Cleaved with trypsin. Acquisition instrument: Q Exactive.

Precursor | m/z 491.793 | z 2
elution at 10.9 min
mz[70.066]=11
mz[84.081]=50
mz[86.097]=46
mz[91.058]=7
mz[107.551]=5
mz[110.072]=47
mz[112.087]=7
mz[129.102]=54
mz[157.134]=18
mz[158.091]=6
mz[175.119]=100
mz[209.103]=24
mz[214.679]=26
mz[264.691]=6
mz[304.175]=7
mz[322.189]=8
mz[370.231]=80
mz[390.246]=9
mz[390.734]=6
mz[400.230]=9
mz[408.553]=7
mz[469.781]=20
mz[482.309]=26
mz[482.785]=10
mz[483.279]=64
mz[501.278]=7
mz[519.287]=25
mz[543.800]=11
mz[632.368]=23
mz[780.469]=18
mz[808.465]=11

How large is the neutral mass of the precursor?
981.571 Da, which is the difference m/z − 1.00728 multiplied by 2.

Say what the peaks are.
175.119 y1, 370.231 y6 2+, 483.279 precursor-NH3 2+, 84.081 immonium K-NH3, 86.097 immonium L/I, 482.309 y4, 780.469 a7, 808.465 b7, 70.066 immonium P, 482.785 precursor-H2O 2+, 400.230 b3, 112.087 immonium R-NH3, 501.278 b4, 158.091 y1-NH3

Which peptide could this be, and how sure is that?
KDRTPPIR (confidence 0.90)
Likely also present: AIHAM[+15.9949]GDKIESKR (3+), giving 322.189 b3, 390.246 y3, 519.287 y4, 632.368 y5